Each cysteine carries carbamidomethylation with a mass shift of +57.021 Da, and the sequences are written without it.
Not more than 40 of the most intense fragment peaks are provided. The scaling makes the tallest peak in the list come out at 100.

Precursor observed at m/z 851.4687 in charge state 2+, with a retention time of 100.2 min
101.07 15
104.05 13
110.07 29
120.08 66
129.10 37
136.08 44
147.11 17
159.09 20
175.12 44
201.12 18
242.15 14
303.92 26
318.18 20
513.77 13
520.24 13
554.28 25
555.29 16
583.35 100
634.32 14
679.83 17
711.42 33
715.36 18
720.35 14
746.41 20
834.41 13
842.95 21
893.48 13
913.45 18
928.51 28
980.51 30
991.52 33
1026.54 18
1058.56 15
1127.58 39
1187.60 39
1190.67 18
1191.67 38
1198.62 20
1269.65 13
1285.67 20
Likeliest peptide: LRLNVDEAFEQLVR (90%)
Mods: none
Molecular formula: C75H124N22O23
Calculated mass: 1700.9210 Da
Precursor mass error: +1.1 ppm
Matched intensity: 27%
Backbone bonds with an ion: 4 of 13
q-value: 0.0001
Species: Mus musculus
Order not shown by the fragments: L1-D6, E7-F9, Q11-V13
Peak labels: {"101.07": "imm(Q)", "120.08": "imm(F)", "175.12": "y1+", "711.42": "b6+", "842.95": "p-NH3++", "893.48": "b8-H2O+", "991.52": "y8+", "1058.56": "b9+", "1187.60": "b10+"}

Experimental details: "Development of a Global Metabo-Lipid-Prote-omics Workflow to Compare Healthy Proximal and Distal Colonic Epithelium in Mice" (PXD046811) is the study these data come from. The sample under study is from Mus musculus. Conditions of this sample: genotype: wild type; health: healthy. enzyme=trypsin. Spectra were recorded on Q Exactive HF-X using HCD fragmentation.